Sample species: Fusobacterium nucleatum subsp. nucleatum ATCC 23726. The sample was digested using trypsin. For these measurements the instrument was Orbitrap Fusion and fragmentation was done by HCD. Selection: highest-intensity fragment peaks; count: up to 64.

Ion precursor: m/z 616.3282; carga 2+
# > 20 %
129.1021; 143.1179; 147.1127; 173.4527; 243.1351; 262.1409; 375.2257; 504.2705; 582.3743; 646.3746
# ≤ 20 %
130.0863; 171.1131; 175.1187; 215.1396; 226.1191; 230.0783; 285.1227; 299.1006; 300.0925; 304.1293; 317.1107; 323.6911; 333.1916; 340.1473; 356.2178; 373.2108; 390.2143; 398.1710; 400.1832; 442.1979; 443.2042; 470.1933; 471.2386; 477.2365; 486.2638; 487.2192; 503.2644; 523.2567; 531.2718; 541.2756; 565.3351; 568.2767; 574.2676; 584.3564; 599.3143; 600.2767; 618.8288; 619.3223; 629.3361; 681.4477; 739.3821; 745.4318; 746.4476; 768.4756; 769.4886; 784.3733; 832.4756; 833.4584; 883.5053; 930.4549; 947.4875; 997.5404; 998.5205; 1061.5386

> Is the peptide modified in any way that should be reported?
Yes; oxidation on M9.

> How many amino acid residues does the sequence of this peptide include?
Number of residues: 11.

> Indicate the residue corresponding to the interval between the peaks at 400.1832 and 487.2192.
The residue mass of serine (S) is 87.0320, which matches the gap of 87.0360.

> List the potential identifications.
GINDSVPVM(+15.99)KR (prob. 99%)

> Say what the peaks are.
y1	175.1187
y5	646.3746
y5++	323.6911
y6	745.4318
y7	832.4756
y8	947.4875
y9	1061.5386
y9++	531.2718
b2	171.1131
b4	400.1832
b5	487.2192
y5-CH4SO	582.3743
y5-NH3	629.3361
y7-CH4SO	768.4756
y8-CH4SO	883.5053
y8-NH3	930.4549
y9-CH4SO	997.5404
b5-NH3	470.1933
b6-H2O	568.2767
a2	143.1179
internal NDS-H2O	299.1006
internal NDS	317.1107

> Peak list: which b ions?
b2, b4 and b5.

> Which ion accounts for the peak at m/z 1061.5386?
m/z 1061.5386, ion y9, the last 9 residues (NDSVPVMKR), charge 1+.

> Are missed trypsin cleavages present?
It contains 1, located after K10.